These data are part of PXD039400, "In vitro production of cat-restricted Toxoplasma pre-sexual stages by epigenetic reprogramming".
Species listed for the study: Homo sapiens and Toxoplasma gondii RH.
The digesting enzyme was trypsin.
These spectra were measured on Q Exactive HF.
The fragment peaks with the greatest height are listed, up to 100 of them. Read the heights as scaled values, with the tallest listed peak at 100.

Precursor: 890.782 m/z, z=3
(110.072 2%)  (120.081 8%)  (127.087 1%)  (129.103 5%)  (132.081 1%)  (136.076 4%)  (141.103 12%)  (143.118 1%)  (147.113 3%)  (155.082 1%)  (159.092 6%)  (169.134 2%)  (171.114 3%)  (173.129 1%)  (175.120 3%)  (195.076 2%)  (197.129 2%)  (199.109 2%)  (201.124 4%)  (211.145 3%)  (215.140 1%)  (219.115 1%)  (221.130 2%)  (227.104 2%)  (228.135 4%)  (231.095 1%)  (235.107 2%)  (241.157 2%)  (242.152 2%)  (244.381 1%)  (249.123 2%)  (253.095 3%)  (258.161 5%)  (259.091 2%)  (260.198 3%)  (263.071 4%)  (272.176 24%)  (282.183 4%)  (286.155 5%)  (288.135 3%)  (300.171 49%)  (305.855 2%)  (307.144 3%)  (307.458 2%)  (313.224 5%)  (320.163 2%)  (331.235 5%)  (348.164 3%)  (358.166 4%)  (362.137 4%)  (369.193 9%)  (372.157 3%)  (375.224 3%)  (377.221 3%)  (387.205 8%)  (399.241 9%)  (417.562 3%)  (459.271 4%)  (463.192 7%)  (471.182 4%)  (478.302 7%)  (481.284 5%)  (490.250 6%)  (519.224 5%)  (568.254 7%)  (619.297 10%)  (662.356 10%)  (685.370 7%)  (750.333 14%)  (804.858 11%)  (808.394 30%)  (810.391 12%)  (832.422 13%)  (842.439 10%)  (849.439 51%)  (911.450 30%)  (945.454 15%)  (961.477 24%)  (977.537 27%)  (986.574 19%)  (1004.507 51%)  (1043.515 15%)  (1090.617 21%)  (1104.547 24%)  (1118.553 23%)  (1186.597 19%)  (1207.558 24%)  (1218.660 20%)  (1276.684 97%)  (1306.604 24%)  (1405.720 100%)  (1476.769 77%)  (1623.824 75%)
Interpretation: IWVWTVM[Oxidation]DFAEGELKNEQFALK
Confidence in the match: 0.99
Could also be: n/a
Modified residues: oxidation on M7; Chemical formula: C125H184N28O35S; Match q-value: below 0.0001; Residues the ladder does not order: I1-W2, T5-D8, G12-E13, N16-Q18
Ion assignments:
1405.720 → y12
1276.684 → y11
1476.769 → y13
1623.824 → y14
849.439 → y7
300.171 → b2
911.450 → b15^2
977.537 → y8
272.176 → a2
1090.617 → y9
1043.515 → y18^2
832.422 → y7-NH3
369.193 → VWT-H2O internal
399.241 → b3
387.205 → VWT internal
120.081 → imm F
478.302 → y4
159.092 → imm W
519.224 → NEQF internal
129.103 → y1-H2O
286.155 → WV internal
331.235 → y3
258.161 → WV-CO internal
313.224 → y3-H2O
263.071 → M[Oxidation]D internal
201.124 → TV internal
362.137 → VM[Oxidation]D internal
147.113 → y1
288.135 → WT internal
260.198 → y2
219.115 → FA internal
173.129 → TV-CO internal